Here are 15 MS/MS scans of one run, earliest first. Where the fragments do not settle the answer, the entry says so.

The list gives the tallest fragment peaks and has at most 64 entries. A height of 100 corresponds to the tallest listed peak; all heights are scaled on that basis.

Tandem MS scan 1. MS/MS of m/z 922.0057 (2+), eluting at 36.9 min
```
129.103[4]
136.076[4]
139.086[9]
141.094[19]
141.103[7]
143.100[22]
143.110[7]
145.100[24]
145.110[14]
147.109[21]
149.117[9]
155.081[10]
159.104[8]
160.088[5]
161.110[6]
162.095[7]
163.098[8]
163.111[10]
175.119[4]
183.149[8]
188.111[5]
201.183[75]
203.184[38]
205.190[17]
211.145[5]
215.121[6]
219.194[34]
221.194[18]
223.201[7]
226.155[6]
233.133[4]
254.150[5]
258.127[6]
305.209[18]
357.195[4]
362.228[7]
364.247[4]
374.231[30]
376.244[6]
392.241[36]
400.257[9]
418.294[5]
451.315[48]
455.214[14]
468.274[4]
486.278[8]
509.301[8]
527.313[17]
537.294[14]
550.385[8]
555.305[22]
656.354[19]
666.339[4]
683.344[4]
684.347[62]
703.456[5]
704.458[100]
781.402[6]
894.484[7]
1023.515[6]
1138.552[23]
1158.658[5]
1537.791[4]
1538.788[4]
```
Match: [+304.2054]-SYEPLEDPGVK[+304.2054] isolated at M+1 (prob. 99%)
Fragment annotation:
* 451.315 = y1
* 550.385 = y2
* 704.458 = y4
* 1158.658 = y8
* 392.241 = b1
* 555.305 = b2
* 684.347 = b3
* 781.402 = b4
* 894.484 = b5
* 1138.552 = b7
* 537.294 = b2-H2O
* 666.339 = b3-H2O
* 364.247 = a1
* 527.313 = a2
* 656.354 = a3
* 155.081 = internal PG
* 183.149 = internal PL-CO
* 211.145 = internal PL
* 254.150 = internal PGV
* 455.214 = internal PLED
* 136.076 = imm(Y)
* 305.209 = intact tag

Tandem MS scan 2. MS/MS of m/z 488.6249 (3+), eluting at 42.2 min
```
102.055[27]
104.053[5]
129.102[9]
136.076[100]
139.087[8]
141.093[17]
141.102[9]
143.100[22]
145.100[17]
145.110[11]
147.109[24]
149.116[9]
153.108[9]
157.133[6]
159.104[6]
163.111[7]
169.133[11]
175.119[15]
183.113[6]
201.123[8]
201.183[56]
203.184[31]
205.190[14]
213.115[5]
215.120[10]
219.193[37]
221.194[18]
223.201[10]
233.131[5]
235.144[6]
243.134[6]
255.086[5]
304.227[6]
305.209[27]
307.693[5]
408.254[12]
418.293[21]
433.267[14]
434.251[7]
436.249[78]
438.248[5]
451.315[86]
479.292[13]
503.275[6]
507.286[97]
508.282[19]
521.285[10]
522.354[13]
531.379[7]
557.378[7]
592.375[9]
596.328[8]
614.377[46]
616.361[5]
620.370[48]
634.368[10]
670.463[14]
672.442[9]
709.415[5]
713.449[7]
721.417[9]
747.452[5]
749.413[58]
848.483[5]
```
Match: [+304.2054]-MALEVYK[+304.2054] isolated at M+2 (prob. 99%)
Fragment annotation:
* 451.315 = y1
* 614.377 = y2
* 307.693 = y2++
* 713.449 = y3
* 436.249 = b1
* 507.286 = b2
* 620.370 = b3
* 749.413 = b4
* 848.483 = b5
* 408.254 = a1
* 479.292 = a2
* 592.375 = a3
* 721.417 = a4
* 243.134 = internal LE
* 102.055 = imm(E)
* 104.053 = imm(M)
* 136.076 = imm(Y)
* 305.209 = intact tag

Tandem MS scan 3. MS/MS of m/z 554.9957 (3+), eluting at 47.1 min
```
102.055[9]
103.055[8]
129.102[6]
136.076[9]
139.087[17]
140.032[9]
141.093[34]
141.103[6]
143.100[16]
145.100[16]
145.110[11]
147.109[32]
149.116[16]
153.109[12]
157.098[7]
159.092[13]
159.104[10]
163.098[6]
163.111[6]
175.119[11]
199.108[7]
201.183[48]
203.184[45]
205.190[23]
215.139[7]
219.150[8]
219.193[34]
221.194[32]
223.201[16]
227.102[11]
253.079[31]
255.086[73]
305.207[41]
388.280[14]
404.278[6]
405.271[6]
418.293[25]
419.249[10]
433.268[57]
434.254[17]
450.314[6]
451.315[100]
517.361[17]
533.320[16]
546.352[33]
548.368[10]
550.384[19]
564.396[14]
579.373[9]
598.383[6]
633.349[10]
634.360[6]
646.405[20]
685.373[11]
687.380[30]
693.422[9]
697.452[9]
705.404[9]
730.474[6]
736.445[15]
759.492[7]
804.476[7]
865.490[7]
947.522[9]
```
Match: [+304.2054]-QIFNGTFVK[+304.2054] isolated at M+1 (prob. 80%) / [+304.2054]-QIFN[+0.9840]GTFVK[+304.2054] (prob. 20%)
The extra dalton could be deamidation or an isotope peak.
Fragment annotation (first sequence):
* 451.315 = y1
* 550.384 = y2
* 697.452 = y3
* 433.268 = b1
* 546.352 = b2
* 693.422 = b3
* 947.522 = b6-H2O
* 405.271 = a1

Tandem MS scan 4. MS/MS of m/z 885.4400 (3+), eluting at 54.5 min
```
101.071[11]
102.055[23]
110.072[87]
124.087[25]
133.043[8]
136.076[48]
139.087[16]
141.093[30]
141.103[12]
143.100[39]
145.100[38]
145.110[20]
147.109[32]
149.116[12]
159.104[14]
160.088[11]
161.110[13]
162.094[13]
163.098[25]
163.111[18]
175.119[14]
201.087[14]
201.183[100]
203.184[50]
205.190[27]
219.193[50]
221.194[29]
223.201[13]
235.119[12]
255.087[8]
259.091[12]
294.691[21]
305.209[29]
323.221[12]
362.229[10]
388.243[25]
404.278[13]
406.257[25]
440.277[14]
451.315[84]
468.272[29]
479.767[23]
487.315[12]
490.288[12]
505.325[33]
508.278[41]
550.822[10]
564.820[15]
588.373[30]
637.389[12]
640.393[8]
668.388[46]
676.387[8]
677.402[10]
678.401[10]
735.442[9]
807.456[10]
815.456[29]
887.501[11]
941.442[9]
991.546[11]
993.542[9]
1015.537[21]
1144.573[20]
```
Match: [+304.2054]-TVYFAEEVQC[+57.0215]EGNSFHK[+304.2054] isolated at M+1 (prob. 90%) / [+304.2054]-TVYFAEEVQ[+0.9840]C[+57.0215]EGNSFHK[+304.2054] (prob. 5%)
The extra dalton could be deamidation or an isotope peak.
Fragment annotation (first sequence):
* 451.315 = y1
* 588.373 = y2
* 294.691 = y2++
* 735.442 = y3
* 993.542 = y6
* 406.257 = b1
* 505.325 = b2
* 668.388 = b3
* 815.456 = b4
* 1015.537 = b6
* 1144.573 = b7
* 487.315 = b2-H2O
* 640.393 = a3
* 101.071 = imm(Q)
* 102.055 = imm(E)
* 110.072 = imm(H)
* 133.043 = imm(C(cam))
* 136.076 = imm(Y)
* 305.209 = intact tag

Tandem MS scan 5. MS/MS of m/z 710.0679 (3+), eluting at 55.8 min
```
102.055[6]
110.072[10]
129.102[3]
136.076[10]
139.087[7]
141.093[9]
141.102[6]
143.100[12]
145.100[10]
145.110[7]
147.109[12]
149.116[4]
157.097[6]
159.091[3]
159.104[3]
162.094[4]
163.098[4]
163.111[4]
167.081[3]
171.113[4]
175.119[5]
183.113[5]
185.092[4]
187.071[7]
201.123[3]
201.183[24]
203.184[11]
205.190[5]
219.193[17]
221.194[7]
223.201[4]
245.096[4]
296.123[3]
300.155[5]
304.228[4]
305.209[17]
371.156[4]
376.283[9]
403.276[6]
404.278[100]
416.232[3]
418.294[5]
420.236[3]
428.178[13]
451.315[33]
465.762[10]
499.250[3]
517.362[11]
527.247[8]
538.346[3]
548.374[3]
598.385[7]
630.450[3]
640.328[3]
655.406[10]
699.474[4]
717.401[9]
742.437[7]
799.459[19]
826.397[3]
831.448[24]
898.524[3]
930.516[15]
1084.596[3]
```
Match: [+304.2054]-VPSENVLGEVGSGFK[+304.2054] isolated at M+1 (prob. 99%)
Fragment annotation:
* 451.315 = y1
* 598.385 = y2
* 655.406 = y3
* 742.437 = y4
* 799.459 = y5
* 898.524 = y6
* 1084.596 = y8
* 404.278 = b1
* 717.401 = b4
* 831.448 = b5
* 930.516 = b6
* 376.283 = a1
* 129.102 = internal VG-CO
* 157.097 = internal VG
* 167.081 = internal PS-H2O
* 171.113 = internal LG
* 185.092 = internal PS
* 187.071 = internal GE
* 300.155 = internal LGE
* 428.178 = internal PSEN
* 527.247 = internal PSENV
* 640.328 = internal PSENVL
* 102.055 = imm(E)
* 305.209 = intact tag

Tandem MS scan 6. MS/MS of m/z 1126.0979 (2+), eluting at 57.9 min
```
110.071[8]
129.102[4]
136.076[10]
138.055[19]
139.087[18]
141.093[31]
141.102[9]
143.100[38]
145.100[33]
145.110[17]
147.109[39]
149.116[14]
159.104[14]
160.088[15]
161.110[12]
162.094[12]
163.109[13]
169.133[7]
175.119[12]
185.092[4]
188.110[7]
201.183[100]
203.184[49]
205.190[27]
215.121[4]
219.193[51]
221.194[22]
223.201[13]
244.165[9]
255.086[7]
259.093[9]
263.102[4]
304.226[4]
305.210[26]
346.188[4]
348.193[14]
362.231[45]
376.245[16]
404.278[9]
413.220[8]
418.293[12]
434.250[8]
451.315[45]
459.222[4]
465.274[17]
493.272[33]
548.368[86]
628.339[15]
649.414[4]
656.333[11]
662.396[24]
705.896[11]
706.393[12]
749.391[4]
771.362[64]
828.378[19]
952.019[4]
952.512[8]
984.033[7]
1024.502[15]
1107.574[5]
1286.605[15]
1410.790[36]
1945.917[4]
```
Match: [+304.2054]-GMYDGPVFDLTTTPK[+304.2054] isolated at M+1 (prob. 99%)
Fragment annotation:
* 451.315 = y1
* 548.368 = y2
* 649.414 = y3
* 362.231 = b1
* 493.272 = b2
* 656.333 = b3
* 771.362 = b4
* 828.378 = b5
* 1024.502 = b7
* 1286.605 = b9
* 465.274 = a2
* 628.339 = a3
* 459.222 = internal PVFD
* 136.076 = imm(Y)
* 305.210 = intact tag

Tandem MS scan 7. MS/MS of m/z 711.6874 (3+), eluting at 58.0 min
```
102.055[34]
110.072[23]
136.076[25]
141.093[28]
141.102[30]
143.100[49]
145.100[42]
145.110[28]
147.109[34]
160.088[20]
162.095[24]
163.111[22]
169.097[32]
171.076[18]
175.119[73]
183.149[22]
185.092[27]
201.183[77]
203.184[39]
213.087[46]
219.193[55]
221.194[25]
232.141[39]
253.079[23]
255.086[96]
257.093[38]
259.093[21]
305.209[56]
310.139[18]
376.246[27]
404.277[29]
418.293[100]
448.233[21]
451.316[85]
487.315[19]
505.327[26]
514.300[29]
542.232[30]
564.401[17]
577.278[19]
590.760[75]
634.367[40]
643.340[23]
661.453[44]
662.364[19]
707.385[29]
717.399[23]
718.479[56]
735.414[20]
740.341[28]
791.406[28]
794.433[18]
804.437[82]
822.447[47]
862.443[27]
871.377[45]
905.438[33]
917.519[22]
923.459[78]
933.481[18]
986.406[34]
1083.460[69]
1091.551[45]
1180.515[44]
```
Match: [+304.2054]-ISETSLP[+15.9949]PDMYEC[+57.0215]LR isolated at M+2 (prob. 98%)
Fragment annotation:
* 175.119 = y1
* 448.233 = y3
* 577.278 = y4
* 740.341 = y5
* 871.377 = y6
* 986.406 = y7
* 1083.460 = y8
* 542.232 = y8++
* 418.293 = b1
* 505.327 = b2
* 634.367 = b3
* 735.414 = b4
* 822.447 = b5
* 487.315 = b2-H2O
* 717.399 = b4-H2O
* 804.437 = b5-H2O
* 917.519 = b6-H2O
* 102.055 = imm(E)
* 136.076 = imm(Y)
* 305.209 = intact tag

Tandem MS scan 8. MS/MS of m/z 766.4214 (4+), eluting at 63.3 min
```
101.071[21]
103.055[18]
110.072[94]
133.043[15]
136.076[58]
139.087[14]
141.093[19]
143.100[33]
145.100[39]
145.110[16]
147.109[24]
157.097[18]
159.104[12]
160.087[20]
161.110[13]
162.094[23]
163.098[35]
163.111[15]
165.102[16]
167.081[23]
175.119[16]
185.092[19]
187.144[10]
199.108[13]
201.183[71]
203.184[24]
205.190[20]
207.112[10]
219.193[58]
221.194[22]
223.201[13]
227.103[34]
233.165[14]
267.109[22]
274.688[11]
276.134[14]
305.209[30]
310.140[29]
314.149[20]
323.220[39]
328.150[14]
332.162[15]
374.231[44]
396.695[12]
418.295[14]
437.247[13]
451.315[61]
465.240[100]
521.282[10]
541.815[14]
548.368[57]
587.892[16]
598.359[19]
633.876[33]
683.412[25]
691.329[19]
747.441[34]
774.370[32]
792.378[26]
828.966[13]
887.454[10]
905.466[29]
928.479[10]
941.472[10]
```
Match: [+304.2054]-TDK[+304.2054]ELAVQYLNTFYGC[+57.0215]PK[+304.2054] isolated at M+3 (prob. 90%) / [+304.2054]-TDK[+304.2054]ELAVQYLN[+0.9840]TFYGC[+57.0215]PK[+304.2054] isolated at M+2 (prob. 5%)
The extra dalton could be deamidation or an isotope peak.
Fragment annotation (first sequence):
* 451.315 = y1
* 548.368 = y2
* 274.688 = y2++
* 928.479 = y5
* 521.282 = b2
* 541.815 = b4++
* 598.359 = b5++
* 633.876 = b6++
* 683.412 = b7++
* 747.441 = b8++
* 828.966 = b9++
* 101.071 = imm(Q)
* 133.043 = imm(C(cam))
* 136.076 = imm(Y)
* 305.209 = intact tag

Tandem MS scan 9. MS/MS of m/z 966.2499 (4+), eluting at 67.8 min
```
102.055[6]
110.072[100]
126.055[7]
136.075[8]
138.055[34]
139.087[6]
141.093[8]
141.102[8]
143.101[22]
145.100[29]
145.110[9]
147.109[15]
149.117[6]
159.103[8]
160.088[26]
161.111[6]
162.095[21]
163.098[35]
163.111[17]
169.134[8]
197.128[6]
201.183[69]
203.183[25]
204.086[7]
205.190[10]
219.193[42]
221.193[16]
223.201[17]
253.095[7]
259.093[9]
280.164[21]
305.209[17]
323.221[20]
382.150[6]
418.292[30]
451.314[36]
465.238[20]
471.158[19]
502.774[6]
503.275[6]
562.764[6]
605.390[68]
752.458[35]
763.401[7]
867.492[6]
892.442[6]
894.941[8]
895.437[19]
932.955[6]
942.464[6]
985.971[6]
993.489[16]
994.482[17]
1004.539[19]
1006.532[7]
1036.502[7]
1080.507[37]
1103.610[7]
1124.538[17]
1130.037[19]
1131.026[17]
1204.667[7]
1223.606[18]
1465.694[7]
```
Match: [+304.2054]-LESEETMVLEAHDAQGDVPVTVTVHDFPGK[+304.2054] isolated at M+3 (prob. 99%)
Fragment annotation:
* 451.314 = y1
* 605.390 = y3
* 752.458 = y4
* 867.492 = y5
* 1004.539 = y6
* 502.774 = y6++
* 1103.610 = y7
* 1204.667 = y8
* 418.292 = b1
* 763.401 = b4
* 892.442 = b5
* 993.489 = b6
* 1124.538 = b7
* 1223.606 = b8
* 894.941 = b13++
* 994.482 = b15++
* 1080.507 = b17++
* 1130.037 = b18++
* 1036.502 = b26+++
* 985.971 = b15-NH3++
* 169.134 = internal VP-CO
* 197.128 = internal VP
* 259.093 = internal EE
* 102.055 = imm(E)
* 110.072 = imm(H)
* 305.209 = intact tag
* 503.275 = y6++ iso1
* 895.437 = b13++ iso1

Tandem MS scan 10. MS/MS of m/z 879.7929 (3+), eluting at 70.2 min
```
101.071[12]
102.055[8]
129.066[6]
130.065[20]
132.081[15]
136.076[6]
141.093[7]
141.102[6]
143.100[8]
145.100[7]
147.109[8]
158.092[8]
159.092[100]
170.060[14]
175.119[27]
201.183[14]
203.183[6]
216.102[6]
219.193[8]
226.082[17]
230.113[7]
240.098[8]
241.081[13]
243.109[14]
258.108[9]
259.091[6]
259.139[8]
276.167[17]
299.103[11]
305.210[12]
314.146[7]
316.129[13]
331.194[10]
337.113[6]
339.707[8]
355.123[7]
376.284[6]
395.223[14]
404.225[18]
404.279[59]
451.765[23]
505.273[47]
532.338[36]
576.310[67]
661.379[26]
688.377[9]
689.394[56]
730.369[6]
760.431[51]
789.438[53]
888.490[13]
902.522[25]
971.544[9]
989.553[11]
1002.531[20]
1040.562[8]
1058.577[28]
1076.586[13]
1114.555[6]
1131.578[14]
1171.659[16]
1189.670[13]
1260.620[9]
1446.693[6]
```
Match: [+304.2054]-VQEQLSSLWEENQALATQTR isolated at M+2 (prob. 99%)
Fragment annotation:
* 175.119 = y1
* 276.167 = y2
* 404.225 = y3
* 505.273 = y4
* 576.310 = y5
* 689.394 = y6
* 760.431 = y7
* 888.490 = y8
* 1002.531 = y9
* 1131.578 = y10
* 1260.620 = y11
* 1446.693 = y12
* 404.279 = b1
* 532.338 = b2
* 661.379 = b3
* 789.438 = b4
* 902.522 = b5
* 989.553 = b6
* 1076.586 = b7
* 1189.670 = b8
* 158.092 = y1-NH3
* 259.139 = y2-NH3
* 1114.555 = y10-NH3
* 971.544 = b6-H2O
* 1058.577 = b7-H2O
* 1171.659 = b8-H2O
* 376.284 = a1
* 230.113 = internal TQ
* 240.098 = internal QE-H2O
* 241.081 = internal EE-H2O
* 243.109 = internal NQ
* 258.108 = internal QE
* 259.091 = internal EE
* 314.146 = internal NQA
* 316.129 = internal WE
* 101.071 = imm(Q)
* 102.055 = imm(E)
* 159.092 = imm(W)
* 305.210 = intact tag

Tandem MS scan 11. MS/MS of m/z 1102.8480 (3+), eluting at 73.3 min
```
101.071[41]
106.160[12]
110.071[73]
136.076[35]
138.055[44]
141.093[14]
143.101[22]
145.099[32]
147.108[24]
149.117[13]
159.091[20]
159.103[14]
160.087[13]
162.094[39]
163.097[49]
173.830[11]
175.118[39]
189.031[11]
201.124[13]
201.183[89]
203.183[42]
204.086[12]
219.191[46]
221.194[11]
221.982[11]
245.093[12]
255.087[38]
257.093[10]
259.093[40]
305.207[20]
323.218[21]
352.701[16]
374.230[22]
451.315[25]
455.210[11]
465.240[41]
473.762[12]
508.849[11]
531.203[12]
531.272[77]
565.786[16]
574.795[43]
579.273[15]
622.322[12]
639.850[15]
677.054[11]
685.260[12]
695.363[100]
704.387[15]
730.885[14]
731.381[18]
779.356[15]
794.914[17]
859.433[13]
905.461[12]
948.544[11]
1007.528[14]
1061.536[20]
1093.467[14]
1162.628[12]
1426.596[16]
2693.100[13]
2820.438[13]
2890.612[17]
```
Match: [+304.2054]-RQDLEDSLQAQQ[+0.9840]YFADANEAESWMR (prob. 50%) / [+304.2054]-RQDLEDSLQAQQYFADANEAESWMR isolated at M+1 (prob. 35%)
The extra dalton could be deamidation or an isotope peak.
Fragment annotation (first sequence):
* 175.118 = y1
* 579.273 = y4
* 779.356 = y6
* 1093.467 = y9
* 1426.596 = y12
* 704.387 = b3
* 352.701 = b3++
* 473.762 = b5++
* 1061.536 = b6
* 531.272 = b6++
* 574.795 = b7++
* 695.363 = b9++
* 730.885 = b10++
* 794.914 = b11++
* 859.433 = b12++
* 565.786 = b7-H2O++
* 622.322 = b8-H2O++
* 101.071 = imm(Q)
* 136.076 = imm(Y)
* 159.091 = imm(W)
* 731.381 = b10++ iso1

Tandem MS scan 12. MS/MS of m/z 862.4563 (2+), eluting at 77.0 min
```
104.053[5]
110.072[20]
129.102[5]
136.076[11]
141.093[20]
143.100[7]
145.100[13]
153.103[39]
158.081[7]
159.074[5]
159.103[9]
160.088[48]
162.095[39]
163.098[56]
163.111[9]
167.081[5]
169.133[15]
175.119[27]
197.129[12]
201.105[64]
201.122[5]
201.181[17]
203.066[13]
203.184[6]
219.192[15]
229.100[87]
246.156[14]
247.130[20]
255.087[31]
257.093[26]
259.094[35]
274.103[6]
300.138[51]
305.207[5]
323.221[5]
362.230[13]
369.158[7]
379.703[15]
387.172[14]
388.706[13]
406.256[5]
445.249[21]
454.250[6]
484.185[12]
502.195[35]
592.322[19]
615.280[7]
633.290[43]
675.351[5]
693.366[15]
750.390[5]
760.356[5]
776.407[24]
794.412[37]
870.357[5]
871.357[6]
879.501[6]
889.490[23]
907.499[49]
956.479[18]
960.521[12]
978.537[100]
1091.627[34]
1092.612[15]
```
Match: [+304.2054]-GTETTLALPMASDL (prob. 99%)
Fragment annotation:
* 247.130 = y2
* 633.290 = y6
* 362.230 = b1
* 592.322 = b3
* 693.366 = b4
* 794.412 = b5
* 907.499 = b6
* 978.537 = b7
* 1091.627 = b8
* 615.280 = y6-H2O
* 675.351 = b4-H2O
* 776.407 = b5-H2O
* 889.490 = b6-H2O
* 960.521 = b7-H2O
* 879.501 = a6
* 274.103 = internal ASD
* 300.138 = internal PMA
* 502.195 = internal PMASD
* 104.053 = imm(M)

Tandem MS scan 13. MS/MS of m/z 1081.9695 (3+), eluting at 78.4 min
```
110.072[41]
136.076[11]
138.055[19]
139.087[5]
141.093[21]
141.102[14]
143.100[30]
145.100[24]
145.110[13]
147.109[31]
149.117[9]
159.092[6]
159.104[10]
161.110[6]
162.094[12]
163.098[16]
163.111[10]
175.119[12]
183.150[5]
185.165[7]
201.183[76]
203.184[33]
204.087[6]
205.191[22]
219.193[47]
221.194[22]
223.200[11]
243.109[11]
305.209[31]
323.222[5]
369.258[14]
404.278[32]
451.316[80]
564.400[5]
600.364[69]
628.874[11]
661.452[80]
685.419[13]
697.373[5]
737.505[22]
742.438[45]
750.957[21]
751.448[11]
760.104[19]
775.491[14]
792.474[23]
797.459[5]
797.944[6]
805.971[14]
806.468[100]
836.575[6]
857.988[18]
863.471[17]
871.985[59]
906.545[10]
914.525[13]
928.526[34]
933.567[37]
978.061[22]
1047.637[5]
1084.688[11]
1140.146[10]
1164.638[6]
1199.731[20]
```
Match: [+304.2054]-K[+304.2054]VTFN[+0.9840]GLNQMIVIELGTNPLK[+304.2054] isolated at M+1 (prob. 90%)
Fragment annotation:
* 451.316 = y1
* 564.400 = y2
* 661.452 = y3
* 775.491 = y4
* 933.567 = y6
* 750.957 = y11++
* 737.505 = b1
* 369.258 = b1++
* 836.575 = b2
* 1084.688 = b4
* 1199.731 = b5
* 600.364 = b5++
* 628.874 = b6++
* 685.419 = b7++
* 742.438 = b8++
* 806.468 = b9++
* 871.985 = b10++
* 928.526 = b11++
* 978.061 = b12++
* 797.459 = b9-H2O++
* 797.944 = b9-NH3++
* 863.471 = b10-NH3++
* 243.109 = internal NQ
* 305.209 = intact tag

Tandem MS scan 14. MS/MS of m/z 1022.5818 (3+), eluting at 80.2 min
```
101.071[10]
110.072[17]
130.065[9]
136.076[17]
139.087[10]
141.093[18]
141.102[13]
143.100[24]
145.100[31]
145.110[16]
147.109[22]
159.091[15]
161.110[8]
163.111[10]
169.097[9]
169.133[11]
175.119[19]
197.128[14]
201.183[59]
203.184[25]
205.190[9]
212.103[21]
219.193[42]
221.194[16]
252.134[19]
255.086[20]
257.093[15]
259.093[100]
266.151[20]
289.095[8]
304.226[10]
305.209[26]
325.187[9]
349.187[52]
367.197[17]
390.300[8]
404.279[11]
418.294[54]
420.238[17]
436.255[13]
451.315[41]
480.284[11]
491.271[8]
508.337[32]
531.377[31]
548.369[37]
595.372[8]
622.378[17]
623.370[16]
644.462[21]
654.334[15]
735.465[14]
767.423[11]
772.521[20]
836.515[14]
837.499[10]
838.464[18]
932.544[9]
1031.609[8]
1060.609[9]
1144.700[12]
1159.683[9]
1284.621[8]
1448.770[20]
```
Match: [+304.2054]-LLLQC[+57.0215]QVSSDPPATIIWTLNGK[+304.2054] isolated at M+3 (prob. 99%)
Fragment annotation:
* 451.315 = y1
* 508.337 = y2
* 622.378 = y3
* 735.465 = y4
* 836.515 = y5
* 418.294 = b1
* 531.377 = b2
* 644.462 = b3
* 772.521 = b4
* 932.544 = b5
* 1060.609 = b6
* 1159.683 = b7
* 1448.770 = b10
* 390.300 = a1
* 266.151 = internal PPA
* 367.197 = internal PPAT
* 101.071 = imm(Q)
* 159.091 = imm(W)
* 305.209 = intact tag

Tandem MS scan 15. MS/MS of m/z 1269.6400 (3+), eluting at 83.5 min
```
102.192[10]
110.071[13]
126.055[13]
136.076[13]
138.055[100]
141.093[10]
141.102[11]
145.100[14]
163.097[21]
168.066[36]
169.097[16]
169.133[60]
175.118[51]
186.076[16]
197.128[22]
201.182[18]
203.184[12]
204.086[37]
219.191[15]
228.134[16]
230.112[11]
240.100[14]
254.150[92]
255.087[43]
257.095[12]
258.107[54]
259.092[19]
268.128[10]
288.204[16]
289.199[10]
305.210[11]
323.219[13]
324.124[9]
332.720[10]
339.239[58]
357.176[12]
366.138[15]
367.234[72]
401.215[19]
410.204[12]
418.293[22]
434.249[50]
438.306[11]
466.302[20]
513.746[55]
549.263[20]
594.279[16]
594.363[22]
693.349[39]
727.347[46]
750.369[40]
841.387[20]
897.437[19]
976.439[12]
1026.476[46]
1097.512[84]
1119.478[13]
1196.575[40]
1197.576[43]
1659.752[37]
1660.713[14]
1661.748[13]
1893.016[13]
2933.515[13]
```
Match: [+304.2054]-EC[+57.0215]VGFEAVQEVPVGLVQPASATLYDYYNPER isolated at M+2 (prob. 85%)
Fragment annotation:
* 175.118 = y1
* 401.215 = y3
* 841.387 = y6
* 1119.478 = y8
* 1659.752 = y14
* 434.249 = b1
* 594.279 = b2
* 693.349 = b3
* 750.369 = b4
* 897.437 = b5
* 1026.476 = b6
* 1097.512 = b7
* 1196.575 = b8
* 230.112 = internal ASA
* 254.150 = internal PVG
* 357.176 = internal VQE
* 367.234 = internal PVGL
* 466.302 = internal PVGLV
* 136.076 = imm(Y)
* 305.210 = intact tag
* 1197.576 = b8 iso1

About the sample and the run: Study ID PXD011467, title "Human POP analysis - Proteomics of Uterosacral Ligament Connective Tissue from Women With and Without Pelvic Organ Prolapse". Species of origin: Homo sapiens. Sample conditions: material: uterosacral ligament connective tissue. The protease here was trypsin. MS/MS acquired on Q Exactive.